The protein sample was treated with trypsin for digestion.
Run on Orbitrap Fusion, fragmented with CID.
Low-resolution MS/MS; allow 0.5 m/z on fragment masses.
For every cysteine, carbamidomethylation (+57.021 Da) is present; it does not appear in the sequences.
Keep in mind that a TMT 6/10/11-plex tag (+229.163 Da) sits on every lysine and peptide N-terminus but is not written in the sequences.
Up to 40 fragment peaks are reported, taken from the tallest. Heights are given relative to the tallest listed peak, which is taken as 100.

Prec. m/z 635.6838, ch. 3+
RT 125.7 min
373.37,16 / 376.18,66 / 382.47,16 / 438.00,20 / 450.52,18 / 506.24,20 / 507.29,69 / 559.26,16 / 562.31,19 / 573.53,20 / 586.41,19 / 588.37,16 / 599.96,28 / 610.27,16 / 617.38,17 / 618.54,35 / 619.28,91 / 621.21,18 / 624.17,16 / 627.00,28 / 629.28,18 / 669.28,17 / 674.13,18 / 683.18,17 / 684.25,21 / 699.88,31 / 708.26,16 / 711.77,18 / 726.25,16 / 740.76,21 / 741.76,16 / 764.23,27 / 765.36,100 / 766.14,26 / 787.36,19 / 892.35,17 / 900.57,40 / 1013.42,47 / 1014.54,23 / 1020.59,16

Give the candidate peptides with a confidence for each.
1) EELEGLIQEQMK (confidence 99%)

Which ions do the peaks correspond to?
376.18 y1
507.29 y2
764.23 y4
892.35 y5
588.37 y8++
787.36 b5
900.57 b6
1013.42 b7
699.88 b10++
765.36 b11++
617.38 y3-H2O
562.31 b8-H2O++
627.00 b9-H2O++
1014.54 b7 iso1

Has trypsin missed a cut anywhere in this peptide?
Zero.